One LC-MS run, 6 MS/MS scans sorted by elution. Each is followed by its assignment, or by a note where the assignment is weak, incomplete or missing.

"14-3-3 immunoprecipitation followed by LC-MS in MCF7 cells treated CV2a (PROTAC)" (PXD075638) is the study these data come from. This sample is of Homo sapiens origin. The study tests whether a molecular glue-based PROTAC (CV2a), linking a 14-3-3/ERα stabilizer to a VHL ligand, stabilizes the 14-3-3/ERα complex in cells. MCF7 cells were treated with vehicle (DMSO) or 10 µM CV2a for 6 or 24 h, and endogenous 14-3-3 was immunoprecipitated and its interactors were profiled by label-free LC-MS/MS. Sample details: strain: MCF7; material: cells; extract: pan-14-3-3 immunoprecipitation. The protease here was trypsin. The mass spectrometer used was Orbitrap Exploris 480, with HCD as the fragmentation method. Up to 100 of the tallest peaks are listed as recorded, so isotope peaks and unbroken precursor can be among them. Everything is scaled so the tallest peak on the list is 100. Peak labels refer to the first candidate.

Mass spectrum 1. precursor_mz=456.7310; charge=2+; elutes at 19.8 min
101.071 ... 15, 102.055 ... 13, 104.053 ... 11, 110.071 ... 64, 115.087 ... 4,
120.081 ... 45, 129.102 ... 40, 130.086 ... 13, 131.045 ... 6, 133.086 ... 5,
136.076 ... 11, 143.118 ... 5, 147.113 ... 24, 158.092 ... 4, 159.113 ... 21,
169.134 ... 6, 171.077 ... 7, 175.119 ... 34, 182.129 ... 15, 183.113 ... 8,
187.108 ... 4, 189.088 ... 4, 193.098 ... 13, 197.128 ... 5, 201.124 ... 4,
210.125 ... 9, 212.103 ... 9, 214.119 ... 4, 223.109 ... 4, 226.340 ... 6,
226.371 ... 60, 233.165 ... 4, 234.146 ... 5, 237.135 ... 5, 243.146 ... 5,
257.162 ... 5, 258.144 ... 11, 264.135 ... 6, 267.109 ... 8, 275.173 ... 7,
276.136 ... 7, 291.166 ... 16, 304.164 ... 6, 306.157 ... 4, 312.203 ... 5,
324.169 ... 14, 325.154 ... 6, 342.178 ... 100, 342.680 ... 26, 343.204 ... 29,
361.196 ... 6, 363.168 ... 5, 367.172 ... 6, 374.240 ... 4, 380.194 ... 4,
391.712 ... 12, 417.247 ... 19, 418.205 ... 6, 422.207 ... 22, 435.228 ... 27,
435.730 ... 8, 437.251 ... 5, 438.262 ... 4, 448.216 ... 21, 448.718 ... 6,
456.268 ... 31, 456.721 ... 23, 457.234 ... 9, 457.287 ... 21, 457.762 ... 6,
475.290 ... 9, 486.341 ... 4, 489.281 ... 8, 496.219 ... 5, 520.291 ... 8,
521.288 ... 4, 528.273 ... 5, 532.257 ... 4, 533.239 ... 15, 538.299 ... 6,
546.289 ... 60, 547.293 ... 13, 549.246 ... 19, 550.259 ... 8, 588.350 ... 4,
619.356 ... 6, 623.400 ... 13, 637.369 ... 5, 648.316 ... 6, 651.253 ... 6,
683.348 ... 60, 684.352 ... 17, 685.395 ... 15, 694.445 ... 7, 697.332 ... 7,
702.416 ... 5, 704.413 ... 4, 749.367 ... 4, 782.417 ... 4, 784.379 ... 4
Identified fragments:
102.055: Imm-E
110.071: Imm-H
131.045: b1
158.092: y1-17
175.119: y1
212.103: b2-18
304.164: y2
342.178: y5(2+)
342.680: y5(2+) 13C
367.172: b3
380.194: internal HEL
391.712: y6(2+)
417.247: y3
448.216: p-17(2+)
448.718: p-17(2+) 13C
496.219: b4
528.273: y4-18
546.289: y4
547.293: y4 13C
683.348: y5
684.352: y5 13C
782.417: y6
Peptide: (+43.01)-SVHELER, probability 0.90
Bond coverage: 6 of 6

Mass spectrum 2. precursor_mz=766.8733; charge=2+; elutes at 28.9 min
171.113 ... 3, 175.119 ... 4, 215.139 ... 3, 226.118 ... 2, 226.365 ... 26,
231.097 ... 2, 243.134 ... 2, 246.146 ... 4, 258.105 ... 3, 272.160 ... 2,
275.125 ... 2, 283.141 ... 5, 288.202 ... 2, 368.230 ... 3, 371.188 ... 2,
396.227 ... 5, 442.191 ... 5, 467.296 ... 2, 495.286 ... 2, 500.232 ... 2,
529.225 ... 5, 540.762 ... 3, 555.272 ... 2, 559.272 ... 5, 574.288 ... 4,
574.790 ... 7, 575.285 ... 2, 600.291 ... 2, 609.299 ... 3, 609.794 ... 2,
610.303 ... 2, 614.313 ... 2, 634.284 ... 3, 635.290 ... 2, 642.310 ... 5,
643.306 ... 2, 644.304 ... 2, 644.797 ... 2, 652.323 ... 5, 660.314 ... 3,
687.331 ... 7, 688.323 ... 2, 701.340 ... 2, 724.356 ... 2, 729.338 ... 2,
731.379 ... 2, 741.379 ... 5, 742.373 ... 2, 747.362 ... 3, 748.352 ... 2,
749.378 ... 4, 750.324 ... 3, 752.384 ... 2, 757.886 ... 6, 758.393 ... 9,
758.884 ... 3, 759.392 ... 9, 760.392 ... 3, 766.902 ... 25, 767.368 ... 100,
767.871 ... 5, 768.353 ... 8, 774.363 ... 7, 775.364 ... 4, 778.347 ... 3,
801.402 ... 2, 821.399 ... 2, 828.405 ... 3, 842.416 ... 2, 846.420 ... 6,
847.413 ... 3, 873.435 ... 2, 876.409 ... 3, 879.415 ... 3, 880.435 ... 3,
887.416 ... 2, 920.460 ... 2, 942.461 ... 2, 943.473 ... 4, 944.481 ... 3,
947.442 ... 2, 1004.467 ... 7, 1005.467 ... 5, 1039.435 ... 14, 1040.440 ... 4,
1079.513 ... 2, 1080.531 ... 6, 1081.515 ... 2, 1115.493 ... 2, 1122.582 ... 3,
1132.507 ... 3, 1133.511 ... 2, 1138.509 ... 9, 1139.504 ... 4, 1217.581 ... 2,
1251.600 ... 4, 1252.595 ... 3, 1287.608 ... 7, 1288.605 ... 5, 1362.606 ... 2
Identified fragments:
246.146: y2
371.188: b7-18(2+)
442.191: b4-18
559.272: b5
642.310: b6-18
660.314: b6
687.331: y6
741.379: b7-18
774.363: y7
775.364: y7 13C
828.405: b8-18
846.420: b8
873.435: y8
943.473: b9
944.481: b9 13C
1287.608: b12
1288.605: b12 13C
Peptide: SKEDVTVSPSQEIN, probability 0.99
Bond coverage: 6 of 13

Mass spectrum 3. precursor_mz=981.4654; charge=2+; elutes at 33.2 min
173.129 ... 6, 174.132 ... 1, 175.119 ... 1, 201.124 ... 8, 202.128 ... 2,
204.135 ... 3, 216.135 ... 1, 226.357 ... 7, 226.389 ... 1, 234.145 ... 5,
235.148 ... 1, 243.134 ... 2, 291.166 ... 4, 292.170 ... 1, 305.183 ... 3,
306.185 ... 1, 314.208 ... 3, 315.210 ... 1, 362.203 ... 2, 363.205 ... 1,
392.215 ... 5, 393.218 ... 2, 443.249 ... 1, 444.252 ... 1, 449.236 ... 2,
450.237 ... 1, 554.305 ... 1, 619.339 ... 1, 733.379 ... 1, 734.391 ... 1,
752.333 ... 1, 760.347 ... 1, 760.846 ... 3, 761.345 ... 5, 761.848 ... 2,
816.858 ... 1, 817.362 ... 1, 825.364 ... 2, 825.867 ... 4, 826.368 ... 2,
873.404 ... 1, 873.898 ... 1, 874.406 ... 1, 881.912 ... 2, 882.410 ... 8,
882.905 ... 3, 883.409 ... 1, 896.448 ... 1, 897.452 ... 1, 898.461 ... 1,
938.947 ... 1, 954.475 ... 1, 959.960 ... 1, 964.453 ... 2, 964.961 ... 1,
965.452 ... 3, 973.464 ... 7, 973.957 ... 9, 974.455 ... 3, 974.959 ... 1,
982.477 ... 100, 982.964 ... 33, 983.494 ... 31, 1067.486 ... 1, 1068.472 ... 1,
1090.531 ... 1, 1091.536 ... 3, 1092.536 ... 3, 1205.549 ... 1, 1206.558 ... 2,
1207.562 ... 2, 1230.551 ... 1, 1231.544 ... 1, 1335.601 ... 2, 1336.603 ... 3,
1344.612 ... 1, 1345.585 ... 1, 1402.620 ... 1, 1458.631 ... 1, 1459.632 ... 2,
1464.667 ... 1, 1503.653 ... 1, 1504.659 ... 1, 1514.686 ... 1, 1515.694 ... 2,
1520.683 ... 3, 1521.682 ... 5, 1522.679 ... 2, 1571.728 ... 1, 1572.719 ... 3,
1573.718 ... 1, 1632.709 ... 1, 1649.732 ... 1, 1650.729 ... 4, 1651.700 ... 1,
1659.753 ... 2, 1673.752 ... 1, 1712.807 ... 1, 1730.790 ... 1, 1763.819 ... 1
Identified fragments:
173.129: a2
174.132: a2 13C
201.124: b2
202.128: b2 13C
216.135: y2-18
234.145: y2
235.148: y2 13C
305.183: y3
306.185: y3 13C
314.208: b3
315.210: b3 13C
392.215: y4
393.218: y4 13C
443.249: b4
619.339: y6
733.379: y7
760.347: y13(2+)
896.448: y8
1090.531: y9
1205.549: y10
Peptide: SLLEGQEDH(+57.02)YNNLSASK, probability 0.90
Bond coverage: 11 of 16

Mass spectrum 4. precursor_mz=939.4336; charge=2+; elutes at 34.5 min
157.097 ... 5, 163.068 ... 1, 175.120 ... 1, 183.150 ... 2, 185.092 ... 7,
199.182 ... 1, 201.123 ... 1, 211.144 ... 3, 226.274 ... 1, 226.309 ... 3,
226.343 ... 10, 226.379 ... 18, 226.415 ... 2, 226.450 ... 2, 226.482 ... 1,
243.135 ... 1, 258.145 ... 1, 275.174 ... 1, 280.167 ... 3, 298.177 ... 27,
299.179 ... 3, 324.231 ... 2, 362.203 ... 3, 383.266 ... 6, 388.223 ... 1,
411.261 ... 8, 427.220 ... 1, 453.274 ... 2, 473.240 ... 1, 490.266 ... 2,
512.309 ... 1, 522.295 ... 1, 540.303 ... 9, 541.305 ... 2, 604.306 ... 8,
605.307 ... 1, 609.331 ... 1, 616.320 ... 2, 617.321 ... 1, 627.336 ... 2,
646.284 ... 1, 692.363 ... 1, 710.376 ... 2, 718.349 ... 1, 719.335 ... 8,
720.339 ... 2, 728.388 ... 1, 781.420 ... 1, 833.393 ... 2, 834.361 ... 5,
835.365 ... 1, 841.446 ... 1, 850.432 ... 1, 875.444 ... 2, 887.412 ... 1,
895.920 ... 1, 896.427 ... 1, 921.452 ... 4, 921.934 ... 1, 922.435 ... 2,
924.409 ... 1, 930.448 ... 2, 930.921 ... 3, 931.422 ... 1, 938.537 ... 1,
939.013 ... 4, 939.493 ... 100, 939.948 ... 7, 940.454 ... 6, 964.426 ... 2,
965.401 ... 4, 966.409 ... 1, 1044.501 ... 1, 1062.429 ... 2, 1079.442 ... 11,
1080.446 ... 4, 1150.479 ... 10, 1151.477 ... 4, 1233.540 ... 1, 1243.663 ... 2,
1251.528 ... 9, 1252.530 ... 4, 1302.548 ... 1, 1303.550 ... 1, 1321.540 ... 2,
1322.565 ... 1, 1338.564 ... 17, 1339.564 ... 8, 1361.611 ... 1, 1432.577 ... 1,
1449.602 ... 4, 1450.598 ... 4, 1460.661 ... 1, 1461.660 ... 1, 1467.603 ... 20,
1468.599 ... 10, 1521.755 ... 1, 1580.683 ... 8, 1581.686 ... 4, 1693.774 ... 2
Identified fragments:
157.097: a2
183.150: internal PL-28
185.092: b2
211.144: internal PL
243.135: internal IE
258.145: y2-17
275.174: y2
280.167: b3-18
298.177: b3
299.179: b3 13C
324.231: internal PLI
362.203: y3
383.266: a4
411.261: b4
453.274: internal PLIE
473.240: y4-17
490.266: y4
512.309: a5
522.295: b5-18
540.303: b5
541.305: b5 13C
604.306: y5
605.307: y5 13C
609.331: b6-18
627.336: b6
710.376: b7-18
719.335: y6
720.339: y6 13C
728.388: b7
781.420: b8-18
834.361: y7
835.365: y7 13C
887.412: y16-17(2+)
895.920: y16(2+)
896.427: y16(2+) 13C
930.921: p-17(2+)
931.422: p-17(2+) 13C
965.401: y8
966.409: y8 13C
1044.501: b10
1062.429: y9-17
1079.442: y9
1080.446: y9 13C
1150.479: y10
1151.477: y10 13C
1251.528: y11
1252.530: y11 13C
1321.540: y12-17
1338.564: y12
1339.564: y12 13C
1449.602: y13-18
1450.598: y13-18 13C
1467.603: y13
1468.599: y13 13C
1580.683: y14
1581.686: y14 13C
1693.774: y15
Peptide: SPLIESTANMDN(+0.98)NQSQK, probability 0.95
Bond coverage: 15 of 16

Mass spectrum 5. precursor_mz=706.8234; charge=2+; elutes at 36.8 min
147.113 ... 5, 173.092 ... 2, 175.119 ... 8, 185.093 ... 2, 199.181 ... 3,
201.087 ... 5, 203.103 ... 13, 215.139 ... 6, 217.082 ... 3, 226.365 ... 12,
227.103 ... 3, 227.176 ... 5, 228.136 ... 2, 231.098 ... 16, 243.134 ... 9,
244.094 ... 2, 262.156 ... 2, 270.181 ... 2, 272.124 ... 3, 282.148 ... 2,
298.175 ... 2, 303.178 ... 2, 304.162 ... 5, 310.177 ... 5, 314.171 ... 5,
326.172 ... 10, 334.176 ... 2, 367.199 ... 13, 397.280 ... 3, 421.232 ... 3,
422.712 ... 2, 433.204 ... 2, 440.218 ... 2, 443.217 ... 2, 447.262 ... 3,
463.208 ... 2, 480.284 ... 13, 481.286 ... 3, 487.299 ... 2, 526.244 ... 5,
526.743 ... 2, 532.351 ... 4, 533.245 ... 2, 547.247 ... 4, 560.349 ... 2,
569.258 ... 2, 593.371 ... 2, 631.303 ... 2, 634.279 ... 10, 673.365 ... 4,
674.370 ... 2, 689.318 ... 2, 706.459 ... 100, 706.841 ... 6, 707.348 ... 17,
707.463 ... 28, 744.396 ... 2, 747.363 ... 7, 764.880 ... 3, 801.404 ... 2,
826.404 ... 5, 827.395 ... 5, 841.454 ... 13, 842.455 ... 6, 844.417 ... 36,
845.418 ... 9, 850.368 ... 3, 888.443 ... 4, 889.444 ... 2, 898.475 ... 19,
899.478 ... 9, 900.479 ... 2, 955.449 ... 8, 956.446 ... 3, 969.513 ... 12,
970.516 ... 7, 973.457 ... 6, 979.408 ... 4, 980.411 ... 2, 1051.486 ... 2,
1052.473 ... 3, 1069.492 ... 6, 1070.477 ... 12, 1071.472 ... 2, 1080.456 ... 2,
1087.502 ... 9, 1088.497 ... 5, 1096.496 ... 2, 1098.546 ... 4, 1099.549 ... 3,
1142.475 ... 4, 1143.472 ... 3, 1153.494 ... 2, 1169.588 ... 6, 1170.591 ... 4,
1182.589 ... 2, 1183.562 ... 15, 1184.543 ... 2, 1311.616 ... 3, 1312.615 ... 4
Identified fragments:
175.119: y1
270.181: b3
303.178: y3
463.208: y4
850.368: y7
979.408: y8
980.411: y8 13C
1142.475: y9
1143.472: y9 13C
Peptide: GVIYEC(+57.02)NIC(+57.02)GAR selected as M+1, probability 0.70

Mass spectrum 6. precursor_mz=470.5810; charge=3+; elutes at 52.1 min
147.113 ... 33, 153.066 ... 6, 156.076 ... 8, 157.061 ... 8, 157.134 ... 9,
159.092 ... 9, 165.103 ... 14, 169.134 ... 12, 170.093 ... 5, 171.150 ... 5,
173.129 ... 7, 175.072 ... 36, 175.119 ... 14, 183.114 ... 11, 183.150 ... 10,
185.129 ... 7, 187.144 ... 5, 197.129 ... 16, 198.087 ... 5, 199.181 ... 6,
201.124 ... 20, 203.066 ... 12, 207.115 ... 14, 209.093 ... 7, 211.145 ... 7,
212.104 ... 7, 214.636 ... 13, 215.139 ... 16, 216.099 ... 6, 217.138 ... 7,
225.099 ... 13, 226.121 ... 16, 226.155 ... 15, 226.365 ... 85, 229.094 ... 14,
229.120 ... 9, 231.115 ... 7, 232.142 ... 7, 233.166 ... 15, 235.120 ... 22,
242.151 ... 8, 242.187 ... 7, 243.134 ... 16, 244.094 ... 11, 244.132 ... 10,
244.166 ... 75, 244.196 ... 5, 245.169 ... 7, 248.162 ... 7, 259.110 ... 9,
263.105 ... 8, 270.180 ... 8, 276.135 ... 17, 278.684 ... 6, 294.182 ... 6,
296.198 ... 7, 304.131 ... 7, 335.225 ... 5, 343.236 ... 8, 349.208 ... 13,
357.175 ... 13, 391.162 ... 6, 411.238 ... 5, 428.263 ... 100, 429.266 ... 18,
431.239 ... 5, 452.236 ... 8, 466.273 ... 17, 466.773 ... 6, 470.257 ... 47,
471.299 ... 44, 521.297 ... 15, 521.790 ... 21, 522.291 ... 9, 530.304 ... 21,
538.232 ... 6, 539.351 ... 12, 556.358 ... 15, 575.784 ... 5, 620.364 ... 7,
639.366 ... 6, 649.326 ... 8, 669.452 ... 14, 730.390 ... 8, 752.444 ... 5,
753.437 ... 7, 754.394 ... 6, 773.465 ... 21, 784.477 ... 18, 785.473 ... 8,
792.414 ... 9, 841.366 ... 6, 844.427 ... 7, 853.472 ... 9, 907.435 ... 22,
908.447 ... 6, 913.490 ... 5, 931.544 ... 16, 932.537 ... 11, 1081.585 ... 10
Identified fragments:
175.072: a2
175.119: y1
203.066: b2
214.636: y4(2+)
232.142: y2
278.684: y5(2+)
335.225: y6(2+)
391.162: internal QFD
411.238: y4-17
428.263: y4
429.266: y4 13C
466.273: y8(2+)
466.773: y8(2+) 13C
521.297: y9-18(2+)
521.790: y9-17(2+)
522.291: y9-17(2+) 13C
530.304: y9(2+)
538.232: internal FQFD
556.358: y5
669.452: y6
784.477: y7
931.544: y8
Peptide: DSFQFDLKPVGR selected as M+1, probability 0.99
Bond coverage: 9 of 11